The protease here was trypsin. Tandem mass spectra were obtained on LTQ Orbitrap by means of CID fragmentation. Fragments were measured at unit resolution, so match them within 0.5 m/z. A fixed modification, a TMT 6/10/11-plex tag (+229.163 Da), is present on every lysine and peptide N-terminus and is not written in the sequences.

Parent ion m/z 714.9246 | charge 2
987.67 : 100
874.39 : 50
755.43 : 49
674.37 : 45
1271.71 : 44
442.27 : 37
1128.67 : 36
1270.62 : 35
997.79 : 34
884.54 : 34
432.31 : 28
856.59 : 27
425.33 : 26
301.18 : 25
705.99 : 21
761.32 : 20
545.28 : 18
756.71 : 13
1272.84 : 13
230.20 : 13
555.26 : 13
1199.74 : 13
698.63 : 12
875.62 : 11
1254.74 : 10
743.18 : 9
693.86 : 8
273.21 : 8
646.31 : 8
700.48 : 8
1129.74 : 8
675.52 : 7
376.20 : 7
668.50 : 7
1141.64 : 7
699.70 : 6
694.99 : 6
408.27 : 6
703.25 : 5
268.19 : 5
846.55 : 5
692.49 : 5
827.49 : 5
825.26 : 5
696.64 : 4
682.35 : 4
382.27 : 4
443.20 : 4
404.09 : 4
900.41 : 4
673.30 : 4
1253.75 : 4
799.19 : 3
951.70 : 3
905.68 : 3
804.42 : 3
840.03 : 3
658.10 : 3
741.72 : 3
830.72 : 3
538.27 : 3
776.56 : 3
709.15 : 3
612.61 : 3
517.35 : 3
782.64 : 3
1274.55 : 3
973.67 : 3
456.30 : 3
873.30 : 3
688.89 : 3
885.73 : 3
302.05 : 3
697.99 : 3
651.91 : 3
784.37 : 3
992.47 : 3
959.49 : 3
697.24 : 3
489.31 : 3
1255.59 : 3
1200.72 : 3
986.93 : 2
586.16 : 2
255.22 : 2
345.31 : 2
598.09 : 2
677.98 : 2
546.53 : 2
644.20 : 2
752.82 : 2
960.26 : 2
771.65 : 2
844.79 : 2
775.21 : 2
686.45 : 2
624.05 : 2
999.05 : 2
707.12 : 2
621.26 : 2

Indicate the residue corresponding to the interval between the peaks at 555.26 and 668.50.
Peak-to-peak difference 113.24; matches leucine or isoleucine (L/I), residue mass 113.08.

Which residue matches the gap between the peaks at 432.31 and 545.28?
The residue matching the gap of 112.97 is leucine or isoleucine (L/I), residue mass 113.08.

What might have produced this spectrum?
- AMLESLLPGIR: firm

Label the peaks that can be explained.
mz,ion
273.21,a1
301.18,b1
345.31,y3
425.33,y4-NH3
432.31,b2
442.27,y4
443.20,y4 M+1
517.35,a3
545.28,b3
555.26,y5
646.31,a4
668.50,y6
674.37,b4
675.52,b4 M+1
705.99,parent-H2O 2+
755.43,y7
761.32,b5
856.59,b6-H2O
874.39,b6
884.54,y8
885.73,y8 M+1
987.67,b7
997.79,y9
1128.67,y10
1129.74,y10 M+1
1141.64,b9
1254.74,b10
1255.59,b10 M+1

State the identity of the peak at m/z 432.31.
It is b2 at m/z 432.31: the first 2 residues (AM), charge 1+.

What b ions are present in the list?
b1, b2, b3, b4, b5, b6, b7, b9 and b10.

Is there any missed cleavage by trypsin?
None.